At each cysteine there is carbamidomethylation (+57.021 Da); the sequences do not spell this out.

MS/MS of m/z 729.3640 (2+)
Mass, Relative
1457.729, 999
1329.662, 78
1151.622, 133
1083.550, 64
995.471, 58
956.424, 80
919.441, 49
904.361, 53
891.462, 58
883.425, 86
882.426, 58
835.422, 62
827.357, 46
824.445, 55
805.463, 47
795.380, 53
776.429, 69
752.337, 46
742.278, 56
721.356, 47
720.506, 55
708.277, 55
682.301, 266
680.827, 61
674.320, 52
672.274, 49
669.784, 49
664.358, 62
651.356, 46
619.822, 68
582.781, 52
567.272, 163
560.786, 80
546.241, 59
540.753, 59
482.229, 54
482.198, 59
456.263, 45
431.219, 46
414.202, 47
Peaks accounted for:
567.272  y5
682.301  y6
795.380  y7
882.426  y8
776.429  b7
891.462  b8
1457.729  prec
Possible peptides:
- KGNIYSLN(+0.98)EGYAK	70%
Observed mass: 1456.713 Da

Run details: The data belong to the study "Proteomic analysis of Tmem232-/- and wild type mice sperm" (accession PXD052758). Origin (species): Mus musculus. Experimental condition: material: sperm from caudal epididymis; time: 8 weeks old; multiplexed genotypes: Tmem232 knockout and wild type. The proteins were cleaved with trypsin. MS used: timsTOF Pro. The peak lists were processed by MaxQuant, which moves fragments of known charge to their 1+ m/z.